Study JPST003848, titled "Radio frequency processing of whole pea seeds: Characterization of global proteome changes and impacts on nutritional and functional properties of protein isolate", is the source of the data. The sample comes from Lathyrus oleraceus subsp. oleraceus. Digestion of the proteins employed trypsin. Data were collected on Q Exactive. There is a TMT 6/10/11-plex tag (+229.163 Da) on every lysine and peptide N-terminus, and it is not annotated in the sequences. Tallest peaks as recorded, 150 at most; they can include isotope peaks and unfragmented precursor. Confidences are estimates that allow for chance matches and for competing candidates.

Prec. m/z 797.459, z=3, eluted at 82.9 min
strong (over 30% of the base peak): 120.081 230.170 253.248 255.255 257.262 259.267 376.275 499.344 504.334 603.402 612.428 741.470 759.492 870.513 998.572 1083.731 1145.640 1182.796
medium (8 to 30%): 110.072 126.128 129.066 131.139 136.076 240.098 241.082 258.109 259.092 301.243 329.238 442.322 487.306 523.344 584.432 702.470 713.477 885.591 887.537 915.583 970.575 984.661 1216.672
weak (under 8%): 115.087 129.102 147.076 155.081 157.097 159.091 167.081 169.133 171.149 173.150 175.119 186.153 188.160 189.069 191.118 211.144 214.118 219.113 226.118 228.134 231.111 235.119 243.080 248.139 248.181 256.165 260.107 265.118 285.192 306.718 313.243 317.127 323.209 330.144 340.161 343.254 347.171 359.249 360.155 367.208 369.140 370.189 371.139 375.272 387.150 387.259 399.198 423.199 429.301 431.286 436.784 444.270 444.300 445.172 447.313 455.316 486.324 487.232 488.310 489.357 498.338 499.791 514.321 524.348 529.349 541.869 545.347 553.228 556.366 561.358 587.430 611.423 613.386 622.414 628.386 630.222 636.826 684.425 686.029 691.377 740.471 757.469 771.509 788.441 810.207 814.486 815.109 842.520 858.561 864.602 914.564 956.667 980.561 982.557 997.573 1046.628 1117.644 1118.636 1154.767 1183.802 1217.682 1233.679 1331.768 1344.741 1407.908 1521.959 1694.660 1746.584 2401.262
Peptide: VLGIEEQFAQMGVGVVQK (0.99)
Modified residues: only the fixed ones | Monoisotopic mass: 2389.3445 Da | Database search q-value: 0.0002 | From protein: PB1 domain-containing protein (KIW84_066001, A0A9D5A842) | Protein's organism: Pisum sativum | Residues the ladder does not order: none
Explained peaks:
y1 376.275
y2 504.334
y3 603.402
y4 702.470
y5 759.492
y6 858.561
y7 915.583
y8 1046.628
b1 329.238
b2 442.322
b3 499.344
b4 612.428
b5 741.470
b6 870.513
b7 998.572
b8 1145.640
b9 1216.672
b10 1344.741
y1-17 359.249
y2-18 486.324
y2-17 487.306
b7-18 980.561
a1 301.243
a4 584.432
a5 713.477
a6 842.520
a7 970.575
a8 1117.644
GV-28 internal 129.102
GV internal 157.097
MG internal 189.069
FA-28 internal 191.118
GVG internal 214.118
FA internal 219.113
VQ internal 228.134
EQ-18 internal 240.098
EE-18 internal 241.082
VGV internal 256.165
EQ internal 258.109
EE internal 259.092
QM internal 260.107
QMG internal 317.127
QFA internal 347.171
EEQ-18 internal 369.140
EEQ internal 387.150
F immonium 120.081
intact tag 230.170
reporter 126.128
reporter 131.139
y2-17 M+1 488.310
b9 M+1 1217.682